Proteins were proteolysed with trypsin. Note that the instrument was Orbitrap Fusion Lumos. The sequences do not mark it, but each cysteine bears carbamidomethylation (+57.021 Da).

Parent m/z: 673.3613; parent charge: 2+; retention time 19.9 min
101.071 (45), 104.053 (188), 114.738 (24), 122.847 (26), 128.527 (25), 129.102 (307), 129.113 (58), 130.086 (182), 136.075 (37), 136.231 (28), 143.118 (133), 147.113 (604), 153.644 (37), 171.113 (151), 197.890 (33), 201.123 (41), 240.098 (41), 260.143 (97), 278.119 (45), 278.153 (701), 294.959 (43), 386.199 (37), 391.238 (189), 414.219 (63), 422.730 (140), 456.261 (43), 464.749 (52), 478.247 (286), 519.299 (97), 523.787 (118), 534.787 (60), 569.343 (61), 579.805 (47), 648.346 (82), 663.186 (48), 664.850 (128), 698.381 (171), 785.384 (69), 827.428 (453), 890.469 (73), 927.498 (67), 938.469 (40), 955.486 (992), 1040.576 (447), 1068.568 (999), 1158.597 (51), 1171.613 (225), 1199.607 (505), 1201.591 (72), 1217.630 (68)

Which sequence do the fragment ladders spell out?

Since the precursor at m/z 673.3613 has charge 2+, its neutral mass is 1344.708 Da.

Reading the y ions from the C-terminus, with water plus a proton (19.018) as the start:
y1 147.113: +128.095 = K
y2 278.153: +131.040 = M
y3 391.238: +113.085 = L/I
y4 519.299: +128.061 = Q
y5 648.346: +129.047 = E
y7 890.469: +242.123 = tentatively E + L/I, or K + N, order unknown
Intact peptide (MH+) less the final y ion: 455.25 = an open gap

b series, read from the N-terminus, beginning at a proton (1.007):
b2 171.113: +170.106 = tentatively A + V, or G + L/I, order unknown
b4 456.261: +285.148 = tentatively E + R, or V + W, order unknown
b5 569.343: +113.082 = L/I
b6 698.381: +129.038 = E
b7 827.428: +129.047 = E
b8 955.486: +128.058 = Q
b9 1068.568: +113.082 = L/I
b10 1199.607: +131.039 = M
What is left from the last b ion to MH+ less water: 128.10 = K

The steps fix <gap 170.106><gap 285.148>LEEQLMK, where a mass stands for residues that they leave open. I and L are not distinguished.

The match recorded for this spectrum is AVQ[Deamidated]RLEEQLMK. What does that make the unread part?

170.106 Da is AV, whose residues add up to 170.106.
285.148 Da is Q[Deamidated]R, whose residues add up to 285.144.
The peptide's calculated mass is 1344.707 Da.

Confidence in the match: secure, 99%
Assignments: 101.071 immonium Q, 104.053 immonium M, 129.102 y1-H2O, 129.113 immonium R, 130.086 y1-NH3, 143.118 a2, 147.113 y1, 171.113 b2, 260.143 y2-H2O, 278.153 y2, 391.238 y3, 414.219 b7 2+, 456.261 b4, 478.247 b8 2+, 519.299 y4, 523.787 y8 2+, 534.787 b9 2+, 569.343 b5, 648.346 y5, 664.850 p-NH3 2+, 698.381 b6, 827.428 b7, 890.469 y7, 938.469 b8-NH3, 955.486 b8, 1040.576 a9, 1068.568 b9, 1158.597 y9-NH3, 1171.613 a10, 1199.607 b10